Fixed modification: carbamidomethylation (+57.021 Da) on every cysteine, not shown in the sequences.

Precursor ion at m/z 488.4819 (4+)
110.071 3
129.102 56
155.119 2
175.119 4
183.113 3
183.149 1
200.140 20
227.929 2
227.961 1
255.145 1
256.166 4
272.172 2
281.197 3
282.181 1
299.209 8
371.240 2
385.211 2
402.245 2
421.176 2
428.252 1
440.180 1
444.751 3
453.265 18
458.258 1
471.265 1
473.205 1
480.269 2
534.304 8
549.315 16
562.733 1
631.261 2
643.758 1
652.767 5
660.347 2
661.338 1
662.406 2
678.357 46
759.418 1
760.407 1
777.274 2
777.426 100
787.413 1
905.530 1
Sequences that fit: {"ISVYYNEASSHKYVPR, carrying a calcium ion in place of two protons (+37.947 Da) at an undetermined site": "about even"}
Neutral mass: 1949.898 Da
Fragment annotation: immonium H 110.071, y1 175.119, b2-H2O 183.113, y2-NH3 255.145, y2 272.172, b3-H2O 282.181, y3 371.240, b12+++ 473.205, y4 534.304

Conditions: Organisms in this study: Mus musculus and Heterocephalus glaber. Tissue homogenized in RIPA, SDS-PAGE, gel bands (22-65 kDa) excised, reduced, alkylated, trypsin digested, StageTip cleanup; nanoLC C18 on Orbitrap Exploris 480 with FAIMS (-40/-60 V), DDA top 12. Digestion of the proteins employed trypsin. The spectra come from Orbitrap Exploris 480, and fragmentation was by HCD.